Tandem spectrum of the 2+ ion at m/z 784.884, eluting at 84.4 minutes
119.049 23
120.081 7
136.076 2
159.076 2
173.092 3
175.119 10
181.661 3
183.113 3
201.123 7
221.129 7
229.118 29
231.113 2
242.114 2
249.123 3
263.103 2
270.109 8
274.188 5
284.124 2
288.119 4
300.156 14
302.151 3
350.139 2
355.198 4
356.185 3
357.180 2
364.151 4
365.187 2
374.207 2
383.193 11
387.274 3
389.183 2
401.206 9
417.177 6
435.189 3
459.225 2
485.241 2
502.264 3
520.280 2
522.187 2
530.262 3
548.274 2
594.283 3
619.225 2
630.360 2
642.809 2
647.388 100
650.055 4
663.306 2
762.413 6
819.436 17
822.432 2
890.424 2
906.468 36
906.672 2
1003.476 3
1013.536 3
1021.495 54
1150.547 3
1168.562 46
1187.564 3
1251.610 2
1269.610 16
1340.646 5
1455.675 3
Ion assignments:
y1 +R 175.12
y2 +V 274.19
y3 +L 387.27
y5 +PY 647.39
y6 +D 762.41
y7 +G 819.44
y8 +S 906.47
y9 +D 1021.50
y10 +F 1168.56
y11 +T 1269.61
y12 +A 1340.65
y13 +D 1455.68
b2 +LD 229.12
b3 +A 300.16
b4 +T 401.21
b5 +F 548.27
y5-NH3 630.36
y9-H2O 1003.48
y10-H2O 1150.55
y11-H2O 1251.61
b4-H2O 383.19
b5-H2O 530.26
a2 201.12
a5 520.28
internal AT 173.09
internal TF-CO 221.13
internal TF-H2O 231.11
internal TF 249.12
internal FD 263.10
internal GDP 270.11
internal DAT 288.12
internal TFD 364.15
internal PYL 374.21
internal DATF 435.19
immonium F 120.08
immonium Y 136.08
Peptide: LDATFDSGDPYLVR
Confidence: 99%
Other contenders: none close
Matched intensity: 83%
Organism: Mycobacterium tuberculosis
Precursor neutral mass: 1567.753 Da
Order not fixed by the main ion series: P10-Y11

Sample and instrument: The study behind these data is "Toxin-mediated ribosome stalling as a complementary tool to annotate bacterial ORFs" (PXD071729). The specimen is from Mycobacterium tuberculosis H37Rv. The proteins underwent trypsin digestion. Measurements were performed with Orbitrap Eclipse as the instrument.